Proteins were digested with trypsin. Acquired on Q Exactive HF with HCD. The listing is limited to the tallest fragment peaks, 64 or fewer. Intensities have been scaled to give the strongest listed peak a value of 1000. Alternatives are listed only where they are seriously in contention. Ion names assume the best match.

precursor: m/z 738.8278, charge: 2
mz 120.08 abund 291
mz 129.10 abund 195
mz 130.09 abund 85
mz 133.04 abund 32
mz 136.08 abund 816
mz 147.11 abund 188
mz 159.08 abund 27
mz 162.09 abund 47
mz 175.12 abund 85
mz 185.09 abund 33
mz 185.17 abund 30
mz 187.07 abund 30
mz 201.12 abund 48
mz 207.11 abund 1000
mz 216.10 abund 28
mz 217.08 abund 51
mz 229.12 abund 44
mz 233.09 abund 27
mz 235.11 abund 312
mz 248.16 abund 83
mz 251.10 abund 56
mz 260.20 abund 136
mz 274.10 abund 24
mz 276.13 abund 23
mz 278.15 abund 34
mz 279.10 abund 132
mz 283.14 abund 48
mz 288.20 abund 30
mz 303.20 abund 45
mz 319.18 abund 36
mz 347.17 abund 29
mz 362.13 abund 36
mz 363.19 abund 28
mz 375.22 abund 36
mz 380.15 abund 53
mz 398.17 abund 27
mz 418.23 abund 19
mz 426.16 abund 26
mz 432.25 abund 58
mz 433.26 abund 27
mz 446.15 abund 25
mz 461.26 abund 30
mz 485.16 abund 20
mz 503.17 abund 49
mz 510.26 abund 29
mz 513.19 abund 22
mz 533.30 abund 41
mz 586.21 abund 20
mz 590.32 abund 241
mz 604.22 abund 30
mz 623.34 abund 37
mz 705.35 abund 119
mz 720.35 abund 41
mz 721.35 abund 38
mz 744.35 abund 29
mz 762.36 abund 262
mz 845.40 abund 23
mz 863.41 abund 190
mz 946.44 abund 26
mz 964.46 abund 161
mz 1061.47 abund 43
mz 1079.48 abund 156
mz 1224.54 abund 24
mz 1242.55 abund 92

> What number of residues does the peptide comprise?
The peptide has 14 residues.

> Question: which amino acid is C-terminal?
Lysine, written K.

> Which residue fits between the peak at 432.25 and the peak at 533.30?
The spacing comes out at 101.05. That corresponds to threonine (T), residue mass 101.05.

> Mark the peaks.
a2 = 207.11; Y immonium = 136.08; b2 = 235.11; F immonium = 120.08; y8 = 762.36; y6 = 590.32; y1-H2O = 129.10; y9 = 863.41; y1 = 147.11; y10 = 964.46; y11 = 1079.48; y2 = 260.20; int. YD = 279.10; y7 = 705.35; y12 = 1242.55; y1-NH3 = 130.09; y4 = 432.25; int. YD-CO = 251.10; int. YDT = 380.15; int. DT = 217.08; int. DL-CO = 201.12; int. DL = 229.12; y11-H2O = 1061.47; y5 = 533.30; int. YDT-H2O = 362.13; y3 = 375.22; y8-H2O = 744.35; int. GTG = 216.10; b3 = 398.17; int. TG = 159.08; y10-H2O = 946.44; int. FYD = 426.16; y12-H2O = 1224.54; int. TGN[Deamidated] = 274.10; y9-H2O = 845.40; b4 = 513.19

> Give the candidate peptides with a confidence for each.
SFYDTTGN[Deamidated]GTGDLK, probability 99%

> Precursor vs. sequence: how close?
theoretical_mz=738.8281; error=-0.4 ppm.

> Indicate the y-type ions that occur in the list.
y1, y2, y3, y4, y5, y6, y7, y8, y9, y10, y11 and y12.